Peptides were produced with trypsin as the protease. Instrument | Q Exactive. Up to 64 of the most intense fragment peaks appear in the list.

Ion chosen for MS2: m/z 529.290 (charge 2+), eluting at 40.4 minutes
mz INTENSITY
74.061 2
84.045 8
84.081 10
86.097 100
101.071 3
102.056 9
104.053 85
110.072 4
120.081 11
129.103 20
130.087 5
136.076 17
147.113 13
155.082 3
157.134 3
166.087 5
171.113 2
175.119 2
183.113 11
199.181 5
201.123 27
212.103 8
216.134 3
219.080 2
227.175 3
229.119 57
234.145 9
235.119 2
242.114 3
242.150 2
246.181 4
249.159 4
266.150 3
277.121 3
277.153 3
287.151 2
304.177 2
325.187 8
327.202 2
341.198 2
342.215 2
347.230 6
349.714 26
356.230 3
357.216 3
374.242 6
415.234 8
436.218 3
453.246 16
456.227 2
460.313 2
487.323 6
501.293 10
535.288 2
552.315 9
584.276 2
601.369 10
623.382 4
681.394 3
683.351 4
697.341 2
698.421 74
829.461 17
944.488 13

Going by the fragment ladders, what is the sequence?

Given a precursor m/z of 529.290 and a charge of 2+, the neutral mass equals 1056.565 Da.

With water plus a proton (19.018) as the starting point, the y ladder from the C-terminus reads:
y1 147.113: +128.095 = K
y2 246.181: +99.068 = V
y3 374.242: +128.061 = Q
y4 487.323: +113.081 = L/I
y5 601.369: +114.046 = N
y6 698.421: +97.052 = P
y7 829.461: +131.040 = M
y8 944.488: +115.027 = D
Last y -> MH+ (whole peptide): 113.08 = L/I

The peptide that matches is LDMPNLQVK, with a calculated mass of 1056.564 Da. Caveat: nothing in these steps tells L from I.

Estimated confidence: confident
Fragment ions: 84.045: imm. Q-NH3, 84.081: imm. K-NH3, 86.097: imm. L/I, 101.071: imm. Q, 104.053: imm. M, 129.103: y1-H2O, 130.087: y1-NH3, 147.113: y1, 201.123: a2, 212.103: internal PN, 229.119: b2, 242.150: internal LQ, 246.181: y2, 325.187: internal PNL, 341.198: y6-NH3++, 349.714: y6++, 356.230: y3-H2O, 357.216: y3-NH3, 374.242: y3, 415.234: y7++, 453.246: internal PNLQ, 456.227: internal MPNL, 487.323: y4, 552.315: internal PNLQV, 601.369: y5, 681.394: y6-NH3, 698.421: y6, 829.461: y7, 944.488: y8